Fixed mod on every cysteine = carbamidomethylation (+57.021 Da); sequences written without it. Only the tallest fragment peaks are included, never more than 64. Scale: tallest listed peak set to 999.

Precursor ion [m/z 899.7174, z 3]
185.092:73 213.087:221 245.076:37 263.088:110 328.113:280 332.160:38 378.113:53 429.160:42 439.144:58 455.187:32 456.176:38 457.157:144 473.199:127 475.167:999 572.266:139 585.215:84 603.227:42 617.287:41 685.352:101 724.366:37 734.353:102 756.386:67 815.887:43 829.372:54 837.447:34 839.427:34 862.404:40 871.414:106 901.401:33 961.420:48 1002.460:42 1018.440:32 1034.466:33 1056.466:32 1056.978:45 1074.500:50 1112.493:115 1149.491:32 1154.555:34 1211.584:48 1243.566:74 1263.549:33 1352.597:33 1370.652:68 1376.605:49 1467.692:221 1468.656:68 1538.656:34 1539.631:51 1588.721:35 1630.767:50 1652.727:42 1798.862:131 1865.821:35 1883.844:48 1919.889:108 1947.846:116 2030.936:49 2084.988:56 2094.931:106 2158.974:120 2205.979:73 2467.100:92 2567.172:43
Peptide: NDKDVLADMM[Oxidation]LNETHGFFQPDDE
Probability: 80%
Alternatives: NDKDVLADM[Oxidation]MLNETHGFFQPDDE (15%)
From protein: HPt domain-containing protein (SMACR_06235, A0A8S8ZMH7); Residues: 137-159; Organism: Sordaria macrospora
Annotated peaks, assuming the first:
| m/z | ion |
|---|---|
| 185.092 | int PD-CO |
| 213.087 | int PD |
| 245.076 | y2-H2O |
| 263.088 | y2 |
| 328.113 | int PDD |
| 378.113 | y3 |
| 455.187 | b4-H2O |
| 456.176 | b4-NH3 |
| 457.157 | y4-H2O |
| 473.199 | b4 |
| 475.167 | y4 |
| 572.266 | b5 |
| 585.215 | y5-H2O |
| 603.227 | y5 |
| 685.352 | b6 |
| 756.386 | b7 |
| 871.414 | b8 |
| 1002.460 | b9 |
| 1149.491 | b10 |
| 1376.605 | b12 |
| 1588.721 | b14-H2O |
| 1947.846 | b17 |
| 2030.936 | b18-CH4SO |
| 2094.931 | b18 |
| 2158.974 | b19-CH4SO |
| 2205.979 | b19-NH3 |
Probable co-eluting peptide: APYPSEDSIYTWLEK/2 at m/z 899.93, with b3 332.160, y6 839.427, y11 1370.652, y12 1467.692, y13 1630.767

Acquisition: Organism(s): Sordaria macrospora. Sample details: strain: R19027 (wild type); genotype: wild type; genome: PRJNA391581; material: mycelium; time: 7 days; medium: BMM liquid medium; method: trypsin digestion, pH 8. Peptides were produced with trypsin as the protease.